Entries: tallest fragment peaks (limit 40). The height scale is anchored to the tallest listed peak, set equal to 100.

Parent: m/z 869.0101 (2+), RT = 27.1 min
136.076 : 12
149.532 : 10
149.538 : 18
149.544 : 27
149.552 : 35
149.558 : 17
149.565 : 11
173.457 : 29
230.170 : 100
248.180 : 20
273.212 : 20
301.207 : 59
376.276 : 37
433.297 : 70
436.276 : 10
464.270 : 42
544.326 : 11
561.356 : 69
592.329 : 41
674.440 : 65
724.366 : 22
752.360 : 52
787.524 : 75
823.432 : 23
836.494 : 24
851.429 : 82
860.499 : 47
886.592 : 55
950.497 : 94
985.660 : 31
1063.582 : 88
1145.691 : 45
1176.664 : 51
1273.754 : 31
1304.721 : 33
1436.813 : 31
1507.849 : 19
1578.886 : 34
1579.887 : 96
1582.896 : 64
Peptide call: (+229.16)-AYQC(+57.02)VVLLQGK(+229.16)
Conf.: 0.99
PTMs: a TMT 6/10/11-plex tag on the N-terminus, carbamidomethylation on C4 and a TMT 6/10/11-plex tag on K11
Calculated mass: 1736.0061 Da
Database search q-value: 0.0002
Source protein: Arginine--tRNA ligase, cytoplasmic (RARS1, P54136)
Protein's organism: Homo sapiens
Measured neutral mass: 1736.006 Da
Residues the ladder does not order: none
Peak identities: 230.170 [cleaved tag], 950.497 [b6], 1063.582 [b7], 851.429 [b5], 787.524 [y5], 433.297 [y2], 561.356 [y3], 674.440 [y4], 301.207 [b1], 886.592 [y6], 752.360 [b4], 1176.664 [b8], 860.499 [p-NH3 2+], 1145.691 [y8], 464.270 [b2], 592.329 [b3], 376.276 [y1], 1304.721 [b9], 1436.813 [y10], 1273.754 [y9], 985.660 [y7], 823.432 [a5], 724.366 [a4], 273.212 [a1], 136.076 [immonium Y], 544.326 [y3-NH3], 436.276 [a2]

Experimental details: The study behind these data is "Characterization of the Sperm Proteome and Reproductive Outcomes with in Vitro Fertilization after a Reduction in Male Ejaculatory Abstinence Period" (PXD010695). The sample is from Homo sapiens. Conditions of this sample: material: sperm from semen; clinical group: normal. The peptides come from proteins digested with trypsin. Mass spectrometer: Orbitrap Fusion. Fragmentation method: HCD.